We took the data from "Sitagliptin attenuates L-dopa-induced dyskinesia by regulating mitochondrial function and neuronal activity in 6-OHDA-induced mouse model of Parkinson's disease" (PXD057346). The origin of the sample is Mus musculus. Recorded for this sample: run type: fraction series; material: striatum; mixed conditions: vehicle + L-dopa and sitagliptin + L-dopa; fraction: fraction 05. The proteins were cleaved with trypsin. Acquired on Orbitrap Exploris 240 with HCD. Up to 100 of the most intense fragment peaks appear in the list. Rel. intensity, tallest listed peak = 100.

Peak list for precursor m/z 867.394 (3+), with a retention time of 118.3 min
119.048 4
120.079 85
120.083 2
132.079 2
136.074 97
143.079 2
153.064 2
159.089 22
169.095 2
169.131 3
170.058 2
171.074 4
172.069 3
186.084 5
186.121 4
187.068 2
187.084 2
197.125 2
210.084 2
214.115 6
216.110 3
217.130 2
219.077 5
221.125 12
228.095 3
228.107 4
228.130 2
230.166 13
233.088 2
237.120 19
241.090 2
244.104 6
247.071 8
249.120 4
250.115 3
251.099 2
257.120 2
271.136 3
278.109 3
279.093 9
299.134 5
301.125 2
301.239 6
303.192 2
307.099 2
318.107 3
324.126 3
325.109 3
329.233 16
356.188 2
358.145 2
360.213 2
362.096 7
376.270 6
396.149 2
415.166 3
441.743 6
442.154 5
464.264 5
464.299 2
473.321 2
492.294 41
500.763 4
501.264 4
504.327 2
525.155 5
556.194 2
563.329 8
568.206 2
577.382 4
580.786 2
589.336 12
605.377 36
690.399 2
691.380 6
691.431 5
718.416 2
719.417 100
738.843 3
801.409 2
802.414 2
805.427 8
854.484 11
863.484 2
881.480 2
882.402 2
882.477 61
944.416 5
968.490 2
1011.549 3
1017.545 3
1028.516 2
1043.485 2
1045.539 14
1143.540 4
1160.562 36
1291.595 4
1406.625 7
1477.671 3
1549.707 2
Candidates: {"[TMT6plex]-VYINYYDMNAANVGWN[Deamidated]GSTFA": 0.45, "[TMT6plex]-VYINYYDMN[Deamidated]AANVGWNGSTFA": 0.35, "[TMT6plex]-VYINYYDMNAAN[Deamidated]VGWNGSTFA": 0.05, "something else": 0.15}
Same sequence; the site is what is uncertain.
Protein: Macrophage migration inhibitory factor (Mif, P34884); Protein's organism: Mus musculus
Assigned peaks, assuming the first: 120.079: imm(F), 136.074: imm(Y), 143.079: int. AA, 159.089: imm(W), 186.084: int. NA, 186.121: int. NV-28, 214.115: int. NV, 216.110: int. GW-28, 219.077: int. DM-28, 221.125: int. TF-28, 228.130: int. IN, 230.166: cleaved tag, 237.120: y(2), 244.104: int. GW, 247.071: int. DM, 249.120: int. TF, 250.115: int. NY-28, 251.099: int. YD-28, 257.120: int. NAA, 271.136: int. NVG, 278.109: int. NY, 279.093: int. YD, 301.239: a(1), 329.233: b(1), 356.188: int. AANV, 442.154: int. YYD, 464.299: a(2), 492.294: b(2), 556.194: int. NYYD, 577.382: a(3), 605.377: b(3), 719.417: b(4), 854.484: a(5), 882.477: b(5), 1017.545: a(6), 1028.516: b(6)-17, 1045.539: b(6), 1143.540: b(7)-17, 1160.562: b(7), 1291.595: b(8)